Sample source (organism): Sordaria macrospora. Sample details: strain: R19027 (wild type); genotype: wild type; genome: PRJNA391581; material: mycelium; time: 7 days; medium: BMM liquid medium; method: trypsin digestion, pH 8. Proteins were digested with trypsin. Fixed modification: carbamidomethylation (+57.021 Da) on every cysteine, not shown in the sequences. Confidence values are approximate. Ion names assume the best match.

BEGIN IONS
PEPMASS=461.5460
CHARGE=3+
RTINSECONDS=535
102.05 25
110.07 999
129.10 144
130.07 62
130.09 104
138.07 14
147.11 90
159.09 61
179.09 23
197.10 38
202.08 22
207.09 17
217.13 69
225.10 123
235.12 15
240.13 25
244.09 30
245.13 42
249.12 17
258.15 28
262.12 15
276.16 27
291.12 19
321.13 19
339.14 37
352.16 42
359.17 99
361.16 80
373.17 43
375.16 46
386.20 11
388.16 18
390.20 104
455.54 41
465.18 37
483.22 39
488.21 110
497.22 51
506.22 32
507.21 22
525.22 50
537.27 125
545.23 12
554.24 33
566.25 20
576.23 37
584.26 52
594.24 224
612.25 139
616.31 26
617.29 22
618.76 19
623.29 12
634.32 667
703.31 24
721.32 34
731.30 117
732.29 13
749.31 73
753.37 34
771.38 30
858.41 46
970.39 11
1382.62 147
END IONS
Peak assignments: 147.11 = y1+ +K; 276.16 = y2+ +E; 390.20 = y3+ +N; 537.27 = y4+ +F; 634.32 = y5+ +P; 771.38 = y6+ +H; 386.20 = y6++; 858.41 = y7+ +S; 623.29 = y10++ +SNW; 225.10 = b2+ +HS; 339.14 = b3+ +N; 525.22 = b4+ +W; 612.25 = b5+ +S; 749.31 = b6+ +H; 375.16 = b6++; 497.22 = b8++ +PF; 554.24 = b9++ +N; 618.76 = b10++ +E; 129.10 = y1-H2O+; 130.09 = y1-NH3+; 258.15 = y2-H2O+; 373.17 = y3-NH3+; 616.31 = y5-H2O+; 617.29 = y5-NH3+; 753.37 = y6-H2O+; 207.09 = b2-H2O+; 321.13 = b3-H2O+; 507.21 = b4-H2O+; 594.24 = b5-H2O+; 731.30 = b6-H2O+; 732.29 = b6-NH3+; 488.21 = b8-H2O++; 545.23 = b9-H2O++; 197.10 = a2+; 584.26 = a5+; 455.54 = precursor-H2O+++; 1382.62 = precursor+; 202.08 = int(SN); 217.13 = int(PF-CO); 235.12 = int(HP); 244.09 = int(NE); 245.13 = int(PF); 262.12 = int(FN); 359.17 = int(PFN); 388.16 = int(SNW); 102.05 = imm E; 110.07 = imm H; 159.09 = imm W
Proposed peptide: HSNWSHPFNEK, probability 99%
Mass error: -0.1 ppm
Backbone bonds with an ion: 10 of 10